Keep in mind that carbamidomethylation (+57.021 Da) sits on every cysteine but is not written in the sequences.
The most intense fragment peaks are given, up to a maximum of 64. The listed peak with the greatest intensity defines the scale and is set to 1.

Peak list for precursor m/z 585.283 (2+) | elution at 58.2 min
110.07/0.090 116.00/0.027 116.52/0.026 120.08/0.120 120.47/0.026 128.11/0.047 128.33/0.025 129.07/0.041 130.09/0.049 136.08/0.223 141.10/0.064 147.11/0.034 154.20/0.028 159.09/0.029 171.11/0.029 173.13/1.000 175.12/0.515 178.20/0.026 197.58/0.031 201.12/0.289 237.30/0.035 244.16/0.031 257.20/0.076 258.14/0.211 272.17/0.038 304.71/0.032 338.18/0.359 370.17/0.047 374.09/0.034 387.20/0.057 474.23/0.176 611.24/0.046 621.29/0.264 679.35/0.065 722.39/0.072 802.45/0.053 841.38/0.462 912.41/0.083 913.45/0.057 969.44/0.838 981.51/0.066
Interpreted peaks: 173.13 = a2 | 969.44 = y9 | 175.12 = y1 | 841.38 = y7 | 201.12 = b2 | 621.29 = y5 | 136.08 = imm Y | 258.14 = b3 | 474.23 = y4 | 120.08 = imm F | 912.41 = y8 | 387.20 = y3 | 370.17 = y3-NH3 | 129.07 = int(GA) | 171.11 = int(IG)
Candidate peptides: {"SIGAGYFSPDR": "confident"}
Mods: none
Formula: C52H76N14O17
Intensity explained: 75%
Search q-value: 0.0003
From protein: Male fertility factor kl3 (kl-3, A8Y5B7)
Position in protein: 2709-2719
Measured neutral mass: 1168.551 Da

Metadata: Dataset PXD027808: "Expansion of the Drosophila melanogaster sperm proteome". Origin (species): Drosophila melanogaster. Experimental condition: strain: w1118; material: sperm from seminal vesicles; time: 7 days old; medium: cornmeal medium. The protease used was trypsin. Analysis was carried out on Q Exactive.